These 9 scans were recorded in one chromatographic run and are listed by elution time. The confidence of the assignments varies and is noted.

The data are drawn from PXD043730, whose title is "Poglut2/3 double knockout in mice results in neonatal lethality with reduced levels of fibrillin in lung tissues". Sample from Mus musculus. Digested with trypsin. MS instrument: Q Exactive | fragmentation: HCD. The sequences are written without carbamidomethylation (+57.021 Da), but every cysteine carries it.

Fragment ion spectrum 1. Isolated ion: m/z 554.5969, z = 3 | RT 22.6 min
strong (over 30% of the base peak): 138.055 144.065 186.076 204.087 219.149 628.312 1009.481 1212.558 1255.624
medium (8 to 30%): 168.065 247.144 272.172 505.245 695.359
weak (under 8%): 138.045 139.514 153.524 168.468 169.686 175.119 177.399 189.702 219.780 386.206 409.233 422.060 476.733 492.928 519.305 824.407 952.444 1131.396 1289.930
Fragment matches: y1 +R = 175.12, y2 +P = 272.17, y3 +H = 409.23, y6 +NTA = 695.36, y7 +E = 824.41, y9++ +GA = 476.73, y10 +G = 1009.48, y10++ = 505.25, b2 +FV = 247.14, a2 = 219.15, oxonium HexNAc fragment = 138.06, oxonium HexNAc fragment = 144.07, oxonium HexNAc-2H2O = 168.07, oxonium HexNAc-H2O = 186.08, oxonium HexNAc = 204.09, Y0++ = 628.31, Y0 = 1255.62
Likeliest peptide: FVGGAENT(O-HexNAc2)AHPR
Confidence: 90%
Mass error: -0.2 ppm
Matched intensity: 85%
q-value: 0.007
Organism: Mus musculus
Precursor neutral mass: 1660.769 Da
Order not shown by the fragments: F1-V2, G4-A5, N7-A9

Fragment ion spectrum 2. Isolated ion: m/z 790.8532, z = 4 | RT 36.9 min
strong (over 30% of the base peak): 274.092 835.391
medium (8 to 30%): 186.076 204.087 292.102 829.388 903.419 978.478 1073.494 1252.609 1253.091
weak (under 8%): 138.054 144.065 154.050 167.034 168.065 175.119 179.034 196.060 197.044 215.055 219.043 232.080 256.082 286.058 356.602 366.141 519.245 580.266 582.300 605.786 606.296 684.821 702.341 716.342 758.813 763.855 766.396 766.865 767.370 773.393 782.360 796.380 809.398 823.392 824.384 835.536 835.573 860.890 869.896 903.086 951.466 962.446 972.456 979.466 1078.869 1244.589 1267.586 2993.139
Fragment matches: y1 +R = 175.12, y6 = 809.40, y7 +Y = 972.46, y8 +T = 1073.49, y9++ +H = 605.79, y10 +G = 1267.59, y11++ +T = 684.82, y13++ +GT = 763.86, y15++ +PD = 869.90, y15+++ = 580.27, b6 = 582.30, b8 +PS = 766.40, b10 +PD = 978.48, b15++ = 716.34, b16++ +T = 766.87, y15-H2O++ = 860.89, oxonium HexNAc fragment = 138.05, oxonium HexNAc fragment = 144.07, oxonium HexNAc-2H2O = 168.07, oxonium HexNAc-H2O = 186.08, oxonium HexNAc = 204.09, oxonium NeuAc-H2O = 274.09, oxonium NeuAc = 292.10, oxonium HexHexNAc = 366.14, Y0+++ = 835.39, Y1+++ = 903.09, b16++ 13C = 767.37, Y1+++ 13C = 903.42
Likeliest peptide: RPGAAEPSPDGTTGHTYNQYTQR with O-linked sugar of composition HexNAc1Hex1NeuAc1 (+656.228 Da); the site is not settled
Confidence: 90%
Precursor neutral mass: 3159.384 Da

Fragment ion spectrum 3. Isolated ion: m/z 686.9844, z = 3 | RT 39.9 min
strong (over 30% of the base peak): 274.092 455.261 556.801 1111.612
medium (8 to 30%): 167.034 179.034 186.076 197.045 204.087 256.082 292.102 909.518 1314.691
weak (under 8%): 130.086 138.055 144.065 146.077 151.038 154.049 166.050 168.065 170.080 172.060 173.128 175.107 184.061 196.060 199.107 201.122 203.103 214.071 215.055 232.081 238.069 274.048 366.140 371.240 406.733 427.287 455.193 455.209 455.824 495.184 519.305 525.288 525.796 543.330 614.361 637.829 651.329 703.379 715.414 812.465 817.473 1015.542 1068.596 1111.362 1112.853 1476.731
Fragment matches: y3 +PVR = 371.24, y5 +AT = 543.33, y6 +A = 614.36, y7 +T = 715.41, y8 +P = 812.47, y8++ = 406.73, y9 +P = 909.52, y9++ = 455.26, b2 +TT = 203.10, a2 = 175.11, oxonium HexNAc fragment = 138.06, oxonium HexNAc fragment = 144.07, oxonium HexNAc-2H2O = 168.07, oxonium HexNAc-H2O = 186.08, oxonium HexNAc = 204.09, oxonium NeuAc-H2O = 274.09, oxonium NeuAc = 292.10, oxonium HexHexNAc = 366.14, Y0 = 1111.61, Y1 = 1314.69, int(TP) = 199.11
Likeliest peptide: TTPPTAATPVR and O-linked sugar of composition HexNAc1Hex1NeuAc2 (+947.323 Da), position not fixed by the fragments
Confidence: 90%
Precursor neutral mass: 2057.931 Da

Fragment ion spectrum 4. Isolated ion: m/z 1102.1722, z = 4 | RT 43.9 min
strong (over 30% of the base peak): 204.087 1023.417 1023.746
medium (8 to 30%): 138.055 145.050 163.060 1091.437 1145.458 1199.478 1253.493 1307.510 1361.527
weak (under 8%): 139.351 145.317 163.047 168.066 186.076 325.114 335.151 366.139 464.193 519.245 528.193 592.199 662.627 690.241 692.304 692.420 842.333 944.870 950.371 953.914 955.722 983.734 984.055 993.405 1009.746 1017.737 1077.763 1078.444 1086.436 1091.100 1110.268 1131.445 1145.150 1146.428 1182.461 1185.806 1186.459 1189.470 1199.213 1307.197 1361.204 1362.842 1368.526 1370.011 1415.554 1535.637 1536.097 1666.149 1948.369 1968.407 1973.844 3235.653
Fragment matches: y2 +CR = 335.15, y3 +E = 464.19, y5 +ID = 692.30, b4 = 592.20, b10 = 1182.46, b14++ = 842.33, y20-NH3++ = 1186.46, oxonium HexNAc fragment = 138.06, oxonium HexNAc-2H2O = 168.07, oxonium HexNAc-H2O = 186.08, oxonium HexNAc = 204.09, oxonium HexHexNAc = 366.14, oxonium Hex2HexNAc = 528.19, Y0+++ = 955.72, Y1+++ = 1023.42, Y2+++ = 1091.10, Y1+++ 13C = 1023.75, Y2+++ 13C = 1091.44
Likeliest peptide: CRCDSGFALDSEERN(HexNAc2Hex7)CTDIDECR
Confidence: 90%
Mass error: +2.1 ppm
Matched intensity: 56%
Organism: Mus musculus
Precursor neutral mass: 4404.660 Da
Order not shown by the fragments: C1-D4, S5-D10, S11-R14, N15-D18, I19-D20, C22-R23

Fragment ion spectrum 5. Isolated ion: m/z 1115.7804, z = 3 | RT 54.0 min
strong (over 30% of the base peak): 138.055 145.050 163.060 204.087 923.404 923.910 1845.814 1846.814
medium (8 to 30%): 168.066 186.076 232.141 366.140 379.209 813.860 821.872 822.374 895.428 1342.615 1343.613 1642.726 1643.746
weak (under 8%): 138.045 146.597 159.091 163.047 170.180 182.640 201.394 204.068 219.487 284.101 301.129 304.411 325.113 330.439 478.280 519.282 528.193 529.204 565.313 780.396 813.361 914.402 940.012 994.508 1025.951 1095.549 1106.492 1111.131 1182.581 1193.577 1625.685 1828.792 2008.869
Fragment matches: y2 +GR = 232.14, y3 +F = 379.21, y4 +V = 478.28, y5 +S = 565.31, y7 +NT = 780.40, y8 +D = 895.43, y9 +V = 994.51, y10 +T = 1095.55, y11 +S = 1182.58, y12 +C = 1342.62, b2 +WN = 301.13, b2-NH3 = 284.10, oxonium HexNAc fragment = 138.06, oxonium HexNAc-2H2O = 168.07, oxonium HexNAc-H2O = 186.08, oxonium HexNAc = 204.09, oxonium HexHexNAc = 366.14, oxonium Hex2HexNAc = 528.19, Y0++ = 821.87, Y1++ = 923.40, Y0 = 1642.73, Y1 = 1845.81, W immonium = 159.09, Y0++ 13C = 822.37, Y1++ 13C = 923.91, y12 13C = 1343.61, Y1 13C = 1846.81
Likeliest peptide: WNCSTVDNTSVFGR, carrying an N-glycan of composition HexNAc2Hex8 (+1702.581 Da) at an undetermined site
Confidence: 90%
Precursor neutral mass: 3344.319 Da

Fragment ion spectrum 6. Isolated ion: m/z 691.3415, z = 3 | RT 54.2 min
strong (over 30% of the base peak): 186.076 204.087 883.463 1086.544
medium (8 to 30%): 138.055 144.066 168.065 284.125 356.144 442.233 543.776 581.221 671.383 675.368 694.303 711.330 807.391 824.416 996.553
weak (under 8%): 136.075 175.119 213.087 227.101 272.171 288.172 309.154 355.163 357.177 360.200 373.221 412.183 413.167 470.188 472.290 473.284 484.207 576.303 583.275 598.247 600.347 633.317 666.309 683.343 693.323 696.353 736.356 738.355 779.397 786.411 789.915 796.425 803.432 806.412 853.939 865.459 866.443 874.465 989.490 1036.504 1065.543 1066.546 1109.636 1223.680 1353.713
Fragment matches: y1 +R = 175.12, y2 +P = 272.17, y3 +T = 373.22, y4 +V = 472.29, y5 +Q = 600.35, y6 +A = 671.38, y7 +D = 786.41, y8 +P = 883.46, y8++ = 442.23, y9 +I = 996.55, y10 +L = 1109.64, y11 +N = 1223.68, y14++ +PEE = 789.92, b4 = 355.16, b5 +E = 484.21, b6 +N = 598.25, b7 +L = 711.33, b8 +I = 824.42, b10 +PD = 1036.50, y8-H2O = 865.46, y8-NH3 = 866.44, b6-NH3 = 581.22, b7-H2O = 693.32, b7-NH3 = 694.30, b8-H2O = 806.41, b8-NH3 = 807.39, a8 = 796.43, oxonium HexNAc fragment = 138.06, oxonium HexNAc fragment = 144.07, oxonium HexNAc-2H2O = 168.07, oxonium HexNAc-H2O = 186.08, oxonium HexNAc = 204.09, Y0++ = 853.94, int(PD) = 213.09, int(PE) = 227.10, int(GPE) = 284.13, int(PEE) = 356.14, int(ENL) = 357.18, int(PDAQ) = 412.18, int(GPEE) = 413.17, int(PEEN) = 470.19, int(PEENL) = 583.28, int(PEENLI) = 696.35
Likeliest peptide: AGPEENLIPDAQVT(O-HexNAc1Hex1)PR
Confidence: 90%
Mass error: +3.4 ppm
Matched intensity: 80%
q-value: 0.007
Organism: Mus musculus
Precursor neutral mass: 2071.003 Da
Order not shown by the fragments: A1-G2, P3-E4

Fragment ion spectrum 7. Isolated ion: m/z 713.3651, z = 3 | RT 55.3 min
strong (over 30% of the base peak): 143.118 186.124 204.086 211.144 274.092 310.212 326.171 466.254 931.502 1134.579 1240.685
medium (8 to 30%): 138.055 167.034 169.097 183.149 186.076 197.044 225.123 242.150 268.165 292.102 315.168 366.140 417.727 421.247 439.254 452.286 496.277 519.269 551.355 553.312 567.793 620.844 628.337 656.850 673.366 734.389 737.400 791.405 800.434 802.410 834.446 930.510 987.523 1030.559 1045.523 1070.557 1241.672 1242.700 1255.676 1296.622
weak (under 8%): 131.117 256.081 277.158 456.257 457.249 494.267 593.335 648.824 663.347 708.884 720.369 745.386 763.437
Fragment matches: no ion series assigned
Likeliest peptide: not identified
Precursor neutral mass: 2137.073 Da

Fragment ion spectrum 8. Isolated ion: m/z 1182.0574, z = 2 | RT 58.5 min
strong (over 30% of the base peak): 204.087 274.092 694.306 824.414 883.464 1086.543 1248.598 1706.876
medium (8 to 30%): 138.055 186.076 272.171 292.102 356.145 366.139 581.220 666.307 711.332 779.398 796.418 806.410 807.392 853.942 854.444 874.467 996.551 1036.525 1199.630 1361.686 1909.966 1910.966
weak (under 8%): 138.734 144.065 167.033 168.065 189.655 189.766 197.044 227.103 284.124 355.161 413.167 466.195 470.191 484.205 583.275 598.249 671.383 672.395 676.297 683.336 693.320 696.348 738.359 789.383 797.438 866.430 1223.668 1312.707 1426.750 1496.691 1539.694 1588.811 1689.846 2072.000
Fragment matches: y2 +PR = 272.17, y6 = 671.38, y8 +PD = 883.46, y9 +I = 996.55, y11 +NL = 1223.67, b4 = 355.16, b5 +E = 484.21, b6 +N = 598.25, b7 +L = 711.33, b8 +I = 824.41, y8-NH3 = 866.43, b5-H2O = 466.20, b6-NH3 = 581.22, b7-H2O = 693.32, b7-NH3 = 694.31, b8-H2O = 806.41, b8-NH3 = 807.39, a7 = 683.34, a8 = 796.42, oxonium HexNAc fragment = 138.06, oxonium HexNAc fragment = 144.07, oxonium HexNAc-2H2O = 168.07, oxonium HexNAc-H2O = 186.08, oxonium HexNAc = 204.09, oxonium NeuAc-H2O = 274.09, oxonium NeuAc = 292.10, oxonium HexHexNAc = 366.14, Y0++ = 853.94, Y0 = 1706.88, Y1 = 1909.97, int(PE) = 227.10, int(GPE) = 284.12, int(PEE) = 356.15, int(GPEE) = 413.17, int(PEEN) = 470.19, int(PEENL) = 583.28, Y0++ 13C = 854.44, Y1 13C = 1910.97
Likeliest peptide: AGPEENLIPDAQVT(O-HexNAc1Hex1NeuAc1)PR
Confidence: 90%
Mass error: +3.9 ppm
Matched intensity: 63%
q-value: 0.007
Organism: Mus musculus
Precursor neutral mass: 2362.100 Da
Order not shown by the fragments: A1-E4, P9-D10, A11-T14, P15-R16

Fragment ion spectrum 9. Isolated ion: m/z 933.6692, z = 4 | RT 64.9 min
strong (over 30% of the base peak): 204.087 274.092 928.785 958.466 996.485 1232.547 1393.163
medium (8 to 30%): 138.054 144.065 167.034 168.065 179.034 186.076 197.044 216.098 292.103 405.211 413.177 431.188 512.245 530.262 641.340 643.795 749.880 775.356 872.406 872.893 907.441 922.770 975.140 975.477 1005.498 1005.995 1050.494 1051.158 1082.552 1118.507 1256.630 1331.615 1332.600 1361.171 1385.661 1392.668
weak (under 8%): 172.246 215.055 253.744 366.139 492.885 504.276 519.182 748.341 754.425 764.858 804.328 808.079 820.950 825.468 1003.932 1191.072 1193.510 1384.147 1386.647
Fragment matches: y3 +TER = 405.21, y4 +V = 504.28, y5 +H = 641.34, y6 +L = 754.43, y7 +A = 825.47, y9 +QE = 1082.55, y11 +SS = 1256.63, y12 +E = 1385.66, y13++ +L = 749.88, y18++ = 1005.50, b8 = 775.36, b9 +P = 872.41, b13++ = 643.80, b15++ +LE = 764.86, y18-H2O++ = 996.49, oxonium HexNAc fragment = 138.05, oxonium HexNAc fragment = 144.07, oxonium HexNAc-2H2O = 168.07, oxonium HexNAc-H2O = 186.08, oxonium HexNAc = 204.09, oxonium NeuAc-H2O = 274.09, oxonium NeuAc = 292.10, oxonium HexHexNAc = 366.14, Y0+++ = 928.79, Y0++ = 1392.67, int(SQ) = 216.10, y18++ 13C = 1006.00, Y0++ 13C = 1393.16
Likeliest peptide: GQGRGTAM(ox)PGEEVLESSQEALHVTER plus O-linked sugar of composition HexNAc1Hex1NeuAc2 (+947.323 Da), site not determined
Confidence: 90%
Precursor neutral mass: 3730.648 Da